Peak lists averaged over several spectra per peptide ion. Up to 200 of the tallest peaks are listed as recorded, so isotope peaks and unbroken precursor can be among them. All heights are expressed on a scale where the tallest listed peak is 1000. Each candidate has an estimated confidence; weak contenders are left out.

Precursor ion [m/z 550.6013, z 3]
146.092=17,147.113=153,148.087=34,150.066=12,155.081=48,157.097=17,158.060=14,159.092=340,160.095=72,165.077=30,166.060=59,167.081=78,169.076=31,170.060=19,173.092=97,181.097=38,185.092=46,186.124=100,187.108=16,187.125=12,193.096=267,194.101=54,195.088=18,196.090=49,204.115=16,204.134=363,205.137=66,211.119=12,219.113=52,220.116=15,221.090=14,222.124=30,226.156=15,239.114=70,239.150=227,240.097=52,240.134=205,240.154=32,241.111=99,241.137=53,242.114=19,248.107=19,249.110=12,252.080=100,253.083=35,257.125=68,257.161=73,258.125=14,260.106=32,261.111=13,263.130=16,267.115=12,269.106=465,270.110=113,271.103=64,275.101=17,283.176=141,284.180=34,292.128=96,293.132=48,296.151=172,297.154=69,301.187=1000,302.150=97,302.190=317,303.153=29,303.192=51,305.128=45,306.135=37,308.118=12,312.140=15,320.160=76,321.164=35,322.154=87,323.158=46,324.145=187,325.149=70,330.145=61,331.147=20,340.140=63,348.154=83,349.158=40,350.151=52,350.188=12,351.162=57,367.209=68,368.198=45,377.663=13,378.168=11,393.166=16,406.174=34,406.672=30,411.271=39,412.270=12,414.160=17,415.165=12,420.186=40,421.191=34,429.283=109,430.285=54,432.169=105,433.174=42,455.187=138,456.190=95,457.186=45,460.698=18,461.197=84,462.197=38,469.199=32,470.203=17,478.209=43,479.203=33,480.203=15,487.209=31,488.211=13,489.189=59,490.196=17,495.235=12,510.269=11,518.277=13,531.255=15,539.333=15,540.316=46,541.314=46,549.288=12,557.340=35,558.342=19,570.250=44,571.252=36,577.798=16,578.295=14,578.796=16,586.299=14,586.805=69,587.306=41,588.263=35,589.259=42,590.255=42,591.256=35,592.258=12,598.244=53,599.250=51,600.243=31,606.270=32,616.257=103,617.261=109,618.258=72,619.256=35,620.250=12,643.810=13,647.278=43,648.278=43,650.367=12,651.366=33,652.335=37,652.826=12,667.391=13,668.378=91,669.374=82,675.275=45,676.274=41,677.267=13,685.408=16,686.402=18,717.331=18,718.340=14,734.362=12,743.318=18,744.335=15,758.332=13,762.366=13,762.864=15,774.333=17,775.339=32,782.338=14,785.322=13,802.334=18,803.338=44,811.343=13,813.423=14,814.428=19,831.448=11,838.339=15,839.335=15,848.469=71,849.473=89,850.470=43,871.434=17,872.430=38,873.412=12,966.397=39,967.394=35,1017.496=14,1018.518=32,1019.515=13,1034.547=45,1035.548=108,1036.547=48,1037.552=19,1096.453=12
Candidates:
  V(fo)GYMHWYQQKPGK: 0.99
Modified residues: formylation on V1
Chemical formula: C77H108N20O19S
Theoretical neutral mass: 1648.7820 Da
Backbone bonds with an ion: 11 of 12
Order not fixed by the main ion series: V1-G2
Ions assigned: 147.11 -> y1; 157.10 -> a2; 159.09 -> immonium W; 160.10 -> immonium W iso1; 167.08 -> b2-H2O; 185.09 -> b2; 186.12 -> y2-H2O; 187.11 -> y2-NH3; 187.13 -> y2-H2O iso1; 204.13 -> y2; 205.14 -> y2 iso1; 283.18 -> y3-H2O; 284.18 -> y3-H2O iso1; 301.19 -> y3; 302.19 -> y3 iso1; 303.19 -> y3 iso2; 320.16 -> a3; 321.16 -> a3 iso1; 330.15 -> b3-H2O; 331.15 -> b3-H2O iso1; 348.15 -> b3; 349.16 -> b3 iso1; 411.27 -> y4-H2O; 412.27 -> y4-H2O iso1; 420.19 -> int(YQQ); 429.28 -> y4; 430.29 -> y4 iso1; 432.17 -> int(YMH); 433.17 -> int(YMH) iso1; 455.19 -> int(MHW); 478.21 -> int(WYQ); 487.21 -> int(HWY); 488.21 -> int(HWY) iso1; 489.19 -> int(GYMH); 490.20 -> int(GYMH) iso1; 540.32 -> y5-NH3; 557.34 -> y5; 558.34 -> y5 iso1; 577.80 -> y9-NH3++; 578.30 -> y9-NH3++ iso1; 578.80 -> y9-NH3++ iso2; 586.30 -> y9++; 588.26 -> a5; 598.24 -> b5-H2O; 606.27 -> int(WYQQ); 616.26 -> b5; 618.26 -> int(YMHW); 619.26 -> int(YMHW) iso1; 620.25 -> int(YMHW) iso2; 668.38 -> y6-NH3; 685.41 -> y6; 774.33 -> a6; 802.33 -> b6; 848.47 -> y7; 1034.55 -> y8

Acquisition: Ions fragmented via HCD.